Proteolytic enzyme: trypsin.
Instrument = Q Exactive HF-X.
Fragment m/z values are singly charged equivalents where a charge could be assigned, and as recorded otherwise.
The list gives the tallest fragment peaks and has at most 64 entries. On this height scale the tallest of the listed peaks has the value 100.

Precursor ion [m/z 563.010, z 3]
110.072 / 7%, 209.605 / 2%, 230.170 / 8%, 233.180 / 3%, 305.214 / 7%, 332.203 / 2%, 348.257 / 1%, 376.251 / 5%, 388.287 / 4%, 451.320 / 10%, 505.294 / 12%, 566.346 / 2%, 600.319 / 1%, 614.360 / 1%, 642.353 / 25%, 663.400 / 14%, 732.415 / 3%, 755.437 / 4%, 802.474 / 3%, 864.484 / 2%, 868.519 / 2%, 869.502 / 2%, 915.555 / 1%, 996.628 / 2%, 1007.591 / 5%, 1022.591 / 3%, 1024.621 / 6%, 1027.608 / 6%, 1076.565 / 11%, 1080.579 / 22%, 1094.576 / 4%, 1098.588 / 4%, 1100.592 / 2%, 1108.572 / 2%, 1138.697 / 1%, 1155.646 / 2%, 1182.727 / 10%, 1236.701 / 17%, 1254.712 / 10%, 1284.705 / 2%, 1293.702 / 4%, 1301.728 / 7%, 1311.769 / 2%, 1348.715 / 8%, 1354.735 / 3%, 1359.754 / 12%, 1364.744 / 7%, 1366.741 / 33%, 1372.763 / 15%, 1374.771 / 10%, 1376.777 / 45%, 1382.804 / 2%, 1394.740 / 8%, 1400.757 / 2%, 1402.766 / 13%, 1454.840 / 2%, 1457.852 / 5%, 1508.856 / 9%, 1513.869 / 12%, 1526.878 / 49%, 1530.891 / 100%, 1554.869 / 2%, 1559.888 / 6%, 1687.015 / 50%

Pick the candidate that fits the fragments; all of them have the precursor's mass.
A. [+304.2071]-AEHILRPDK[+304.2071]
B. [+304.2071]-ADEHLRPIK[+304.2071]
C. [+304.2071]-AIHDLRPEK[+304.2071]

It's A: [+304.2071]-AEHILRPDK[+304.2071].

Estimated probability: 0.99
Fragment annotation:
1687.015	prec
642.353	b_3
1236.701	b_8
663.400	y_3
505.294	b_2
451.320	y_1
1182.727	y_7
305.214	tag ion
110.072	imm(H)
1024.621	b_6
376.251	b_1
1007.591	b_6-NH3
755.437	b_4
802.474	y_4-NH3
566.346	y_2
1311.769	y_8
868.519	b_5
332.203	y_3 2+
996.628	a_6
915.555	y_5-NH3
348.257	a_1
614.360	a_3